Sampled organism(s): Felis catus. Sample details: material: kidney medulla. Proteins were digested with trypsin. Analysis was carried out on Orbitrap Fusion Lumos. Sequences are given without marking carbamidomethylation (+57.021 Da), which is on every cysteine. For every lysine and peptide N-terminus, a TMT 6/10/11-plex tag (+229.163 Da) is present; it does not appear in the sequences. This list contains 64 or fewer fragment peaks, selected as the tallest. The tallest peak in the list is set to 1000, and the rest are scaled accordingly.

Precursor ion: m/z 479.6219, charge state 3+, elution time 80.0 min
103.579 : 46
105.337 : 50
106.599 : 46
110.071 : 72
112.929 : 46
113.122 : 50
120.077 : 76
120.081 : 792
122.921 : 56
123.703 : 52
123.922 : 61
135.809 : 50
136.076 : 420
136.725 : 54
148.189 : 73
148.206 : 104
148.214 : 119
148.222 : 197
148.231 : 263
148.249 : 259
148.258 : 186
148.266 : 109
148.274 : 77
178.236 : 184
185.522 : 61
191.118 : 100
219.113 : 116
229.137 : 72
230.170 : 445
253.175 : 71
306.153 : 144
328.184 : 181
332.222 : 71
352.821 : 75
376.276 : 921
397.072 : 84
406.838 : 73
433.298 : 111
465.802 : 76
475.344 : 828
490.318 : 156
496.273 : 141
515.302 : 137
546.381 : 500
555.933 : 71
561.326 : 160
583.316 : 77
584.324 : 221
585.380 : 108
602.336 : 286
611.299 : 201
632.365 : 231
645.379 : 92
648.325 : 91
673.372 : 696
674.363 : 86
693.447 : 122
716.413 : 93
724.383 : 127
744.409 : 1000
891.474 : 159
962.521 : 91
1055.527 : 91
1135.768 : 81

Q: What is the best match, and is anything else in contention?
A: EGVSAAFAVK (99%)

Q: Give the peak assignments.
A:
y1	376.276
y2	475.344
y3	546.381
y4	693.447
b3	515.302
b4	602.336
b5	673.372
b6	744.409
b7	891.474
b8	962.521
b4-H2O	584.324
a5	645.379
a6	716.413
int AF-CO	191.118
int AF	219.113
immonium F	120.081
whole tag	230.170

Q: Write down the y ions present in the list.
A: y1, y2, y3 and y4.